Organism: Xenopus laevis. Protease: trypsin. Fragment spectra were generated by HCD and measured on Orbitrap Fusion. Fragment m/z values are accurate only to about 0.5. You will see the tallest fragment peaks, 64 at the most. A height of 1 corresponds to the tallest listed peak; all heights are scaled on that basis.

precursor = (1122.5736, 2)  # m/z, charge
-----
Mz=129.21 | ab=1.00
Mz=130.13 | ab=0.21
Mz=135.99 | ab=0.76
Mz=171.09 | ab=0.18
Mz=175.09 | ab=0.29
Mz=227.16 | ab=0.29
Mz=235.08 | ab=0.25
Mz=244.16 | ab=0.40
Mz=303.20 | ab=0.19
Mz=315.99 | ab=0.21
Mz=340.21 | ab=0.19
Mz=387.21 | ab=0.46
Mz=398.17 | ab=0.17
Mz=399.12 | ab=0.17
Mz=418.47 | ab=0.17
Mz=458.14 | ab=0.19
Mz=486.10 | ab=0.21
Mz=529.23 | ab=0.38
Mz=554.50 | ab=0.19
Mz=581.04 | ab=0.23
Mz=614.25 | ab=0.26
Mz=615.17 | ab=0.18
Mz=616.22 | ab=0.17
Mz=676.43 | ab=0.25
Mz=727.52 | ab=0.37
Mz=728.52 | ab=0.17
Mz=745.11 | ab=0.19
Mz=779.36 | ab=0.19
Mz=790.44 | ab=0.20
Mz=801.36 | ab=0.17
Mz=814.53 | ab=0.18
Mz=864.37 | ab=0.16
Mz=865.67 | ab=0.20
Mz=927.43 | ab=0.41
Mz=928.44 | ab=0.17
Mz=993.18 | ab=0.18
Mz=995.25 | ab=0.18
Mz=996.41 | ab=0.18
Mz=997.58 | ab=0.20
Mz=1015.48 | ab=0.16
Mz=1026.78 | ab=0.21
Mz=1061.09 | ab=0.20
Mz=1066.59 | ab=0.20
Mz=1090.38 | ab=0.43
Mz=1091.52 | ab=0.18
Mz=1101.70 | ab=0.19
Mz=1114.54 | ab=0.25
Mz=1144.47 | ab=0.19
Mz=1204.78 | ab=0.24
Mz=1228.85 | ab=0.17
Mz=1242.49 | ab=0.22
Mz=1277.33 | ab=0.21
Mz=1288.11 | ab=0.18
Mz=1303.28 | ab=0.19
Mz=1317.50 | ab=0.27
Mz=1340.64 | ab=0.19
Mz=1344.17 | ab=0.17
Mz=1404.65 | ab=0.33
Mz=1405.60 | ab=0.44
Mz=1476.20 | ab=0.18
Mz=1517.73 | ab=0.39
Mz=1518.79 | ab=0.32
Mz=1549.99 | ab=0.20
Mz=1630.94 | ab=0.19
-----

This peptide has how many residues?
A total of 19 residues.

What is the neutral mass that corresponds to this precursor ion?
That works out to 2243.133 Da: (m/z − 1.00728) × 2.

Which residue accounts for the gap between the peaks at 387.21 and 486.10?
The spacing comes out at 98.89. That corresponds to valine (V), residue mass 99.07.

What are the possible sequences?
TDVAVQIISNLYHNFPEQR
Confidence: confident, 99%
Other contenders: none found

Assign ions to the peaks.
immonium Y at 135.99, y1 at 175.09, y2 at 303.20, b3 at 315.99, b4 at 387.21, a5 at 458.14, b5 at 486.10, y4 at 529.23, b6 at 614.25, y5 at 676.43, b7 at 727.52, b7 M+1 at 728.52, y6 at 790.44, y7 or b9 at 927.43, y8 at 1090.38, y8 M+1 at 1091.52, y10 at 1317.50, y11 at 1404.65, y12 at 1517.73, y12 M+1 at 1518.79, y13 at 1630.94